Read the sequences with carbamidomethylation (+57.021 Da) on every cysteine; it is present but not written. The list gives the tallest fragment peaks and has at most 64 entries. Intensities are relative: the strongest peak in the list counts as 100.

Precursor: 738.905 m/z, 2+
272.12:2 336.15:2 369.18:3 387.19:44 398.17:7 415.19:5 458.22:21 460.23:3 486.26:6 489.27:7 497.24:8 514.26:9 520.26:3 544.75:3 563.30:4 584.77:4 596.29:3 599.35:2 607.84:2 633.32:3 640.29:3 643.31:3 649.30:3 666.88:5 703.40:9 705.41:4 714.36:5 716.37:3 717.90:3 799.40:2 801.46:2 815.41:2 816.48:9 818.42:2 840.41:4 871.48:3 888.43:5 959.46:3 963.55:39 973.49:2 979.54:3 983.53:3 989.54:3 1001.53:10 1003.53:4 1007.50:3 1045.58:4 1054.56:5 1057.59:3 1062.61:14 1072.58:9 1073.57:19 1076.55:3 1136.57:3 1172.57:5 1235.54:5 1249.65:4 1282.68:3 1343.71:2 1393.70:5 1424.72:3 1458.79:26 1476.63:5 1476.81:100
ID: SGVGNVFIK(hib)NLDK
ID confidence: moderate, 80%
Lower-ranked matches: SGVGNVFIKNLDK(hib) (very weak, 10%)
The peaks do not settle the modification site.
Matched peaks under the best match: 489.27 (y4); 703.40 (y5); 816.48 (y6); 963.55 (y7); 1062.61 (y8); 666.88 (y11 2+); 415.19 (b5); 514.26 (b6); 398.17 (b5-NH3); 497.24 (b6-NH3); 486.26 (b9-NH3 2+); 1476.81 (precursor)

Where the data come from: The sample derives from Mus musculus. Experimental condition: material: kidney. Proteolytic enzyme: trypsin. Instrument: timsTOF Pro. Where isotope peaks gave a fragment's charge, it was converted to its singly charged m/z.